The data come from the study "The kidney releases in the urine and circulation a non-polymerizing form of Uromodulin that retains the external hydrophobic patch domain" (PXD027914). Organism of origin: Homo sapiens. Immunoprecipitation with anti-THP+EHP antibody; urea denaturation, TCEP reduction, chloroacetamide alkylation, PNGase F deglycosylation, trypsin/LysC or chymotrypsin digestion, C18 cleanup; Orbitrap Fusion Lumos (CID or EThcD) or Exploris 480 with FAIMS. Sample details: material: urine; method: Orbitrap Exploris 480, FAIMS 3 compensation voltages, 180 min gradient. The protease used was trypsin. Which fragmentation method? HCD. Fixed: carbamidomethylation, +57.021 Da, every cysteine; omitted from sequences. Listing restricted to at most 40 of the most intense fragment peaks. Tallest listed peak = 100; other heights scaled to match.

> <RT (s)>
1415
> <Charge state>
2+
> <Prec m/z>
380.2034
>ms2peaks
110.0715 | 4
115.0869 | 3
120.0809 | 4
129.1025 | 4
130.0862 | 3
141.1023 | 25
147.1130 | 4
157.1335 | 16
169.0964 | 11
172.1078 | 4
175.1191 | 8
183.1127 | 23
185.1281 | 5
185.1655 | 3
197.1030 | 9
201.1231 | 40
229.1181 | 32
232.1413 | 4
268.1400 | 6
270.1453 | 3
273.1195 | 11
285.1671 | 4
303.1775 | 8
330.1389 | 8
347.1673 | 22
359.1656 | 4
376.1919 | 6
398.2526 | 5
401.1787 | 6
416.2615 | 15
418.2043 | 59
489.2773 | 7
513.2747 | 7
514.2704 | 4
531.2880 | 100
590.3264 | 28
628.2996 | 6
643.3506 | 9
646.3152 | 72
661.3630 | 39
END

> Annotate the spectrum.
* 157.1335 = internal-LA-CO
* 185.1281 = internal-LA
* 201.1231 = a2
* 229.1181 = b2
* 273.1195 = y2-NH3
* 285.1671 = internal-AGR
* 330.1389 = y3-NH3
* 347.1673 = y3
* 398.2526 = internal-LAGR
* 401.1787 = y4-NH3
* 418.2043 = y4
* 513.2747 = y5-H2O
* 531.2880 = y5
* 628.2996 = y6-H2O
* 646.3152 = y6

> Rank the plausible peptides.
LDLAGRD - fairly confident

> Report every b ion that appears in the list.
b2.